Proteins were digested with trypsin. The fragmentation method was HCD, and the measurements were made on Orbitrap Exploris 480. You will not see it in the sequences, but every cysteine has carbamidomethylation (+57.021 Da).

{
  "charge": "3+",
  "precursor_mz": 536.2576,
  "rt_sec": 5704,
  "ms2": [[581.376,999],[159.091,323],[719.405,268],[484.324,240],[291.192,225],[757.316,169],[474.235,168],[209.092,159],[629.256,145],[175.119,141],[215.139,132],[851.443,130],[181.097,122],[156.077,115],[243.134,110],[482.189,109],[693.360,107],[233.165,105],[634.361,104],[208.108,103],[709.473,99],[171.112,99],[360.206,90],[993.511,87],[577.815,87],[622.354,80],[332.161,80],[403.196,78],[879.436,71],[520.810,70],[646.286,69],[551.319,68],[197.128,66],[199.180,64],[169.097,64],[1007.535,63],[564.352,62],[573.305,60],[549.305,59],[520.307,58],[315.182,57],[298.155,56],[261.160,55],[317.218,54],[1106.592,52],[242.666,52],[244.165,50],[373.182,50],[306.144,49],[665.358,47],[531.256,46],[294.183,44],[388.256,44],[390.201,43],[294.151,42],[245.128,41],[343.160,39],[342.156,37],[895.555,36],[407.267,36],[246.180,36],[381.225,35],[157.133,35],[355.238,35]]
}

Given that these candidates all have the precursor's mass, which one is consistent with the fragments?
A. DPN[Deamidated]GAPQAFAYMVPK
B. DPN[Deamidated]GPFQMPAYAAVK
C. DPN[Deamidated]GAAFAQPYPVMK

B

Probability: 90%
Peak annotations: 246.180 (y2+); 317.218 (y3+); 388.256 (y4+); 551.319 (y5+); 622.354 (y6+); 719.405 (y7+); 360.206 (y7++); 482.189 (b5+); 629.256 (b6+); 757.316 (b7+)